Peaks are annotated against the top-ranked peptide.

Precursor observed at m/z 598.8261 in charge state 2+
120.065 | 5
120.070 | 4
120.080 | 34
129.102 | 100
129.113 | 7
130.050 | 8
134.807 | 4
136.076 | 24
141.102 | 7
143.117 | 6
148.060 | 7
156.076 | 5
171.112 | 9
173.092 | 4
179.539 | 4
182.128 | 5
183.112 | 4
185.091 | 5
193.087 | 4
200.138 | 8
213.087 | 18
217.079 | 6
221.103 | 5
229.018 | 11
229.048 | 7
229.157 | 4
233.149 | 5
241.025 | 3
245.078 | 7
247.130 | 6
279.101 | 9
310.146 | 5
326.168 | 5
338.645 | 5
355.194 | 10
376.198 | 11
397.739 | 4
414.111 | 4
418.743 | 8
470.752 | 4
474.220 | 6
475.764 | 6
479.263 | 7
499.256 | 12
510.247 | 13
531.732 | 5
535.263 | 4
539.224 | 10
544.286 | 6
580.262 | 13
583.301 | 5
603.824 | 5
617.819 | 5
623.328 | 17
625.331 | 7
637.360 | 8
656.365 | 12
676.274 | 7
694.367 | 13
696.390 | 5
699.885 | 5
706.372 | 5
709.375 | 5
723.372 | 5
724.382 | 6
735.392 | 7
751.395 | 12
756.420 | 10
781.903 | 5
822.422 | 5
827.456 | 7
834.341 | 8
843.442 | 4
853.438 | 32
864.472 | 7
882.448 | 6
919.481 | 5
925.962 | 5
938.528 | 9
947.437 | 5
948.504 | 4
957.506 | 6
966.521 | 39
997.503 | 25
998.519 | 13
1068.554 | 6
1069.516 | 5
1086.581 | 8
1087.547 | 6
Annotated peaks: 120.080 [imm. F] | 182.128 [b2-H2O] | 183.112 [b2-NH3] | 200.138 [b2] | 247.130 [y2] | 355.194 [b7 2+] | 475.764 [b10 2+] | 499.256 [y10 2+] | 625.331 [y6] | 709.375 [b7] | 843.442 [y8] | 882.448 [y9-H2O] | 997.503 [y10] | 1068.554 [y11]
Rank 1: KAPGFAHLAGLD
Assignment confidence: 0.99
Mods: none; Chemical formula: C55H85N15O15; Calculated mass: 1195.6350 Da; Precursor error: +2.2 ppm; Matched intensity: 17%; Bond coverage: 6 of 11; From protein: NADH dehydrogenase [ubiquinone] iron-sulfur protein 2, mitochondrial (NDUFS2, O75306); Protein's organism: Homo sapiens; Measured neutral mass: 1195.638 Da; Order not shown by the fragments: P3-G4, F5-A6, L8-G10, L11-D12

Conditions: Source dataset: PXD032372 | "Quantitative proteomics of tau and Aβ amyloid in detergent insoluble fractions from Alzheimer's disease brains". Organism(s): Homo sapiens. The sample: material: frontal cortex; clinical group: Alzheimer's disease. The proteins were cleaved with Lys-N. Instrument: Orbitrap Eclipse (fragmentation by HCD).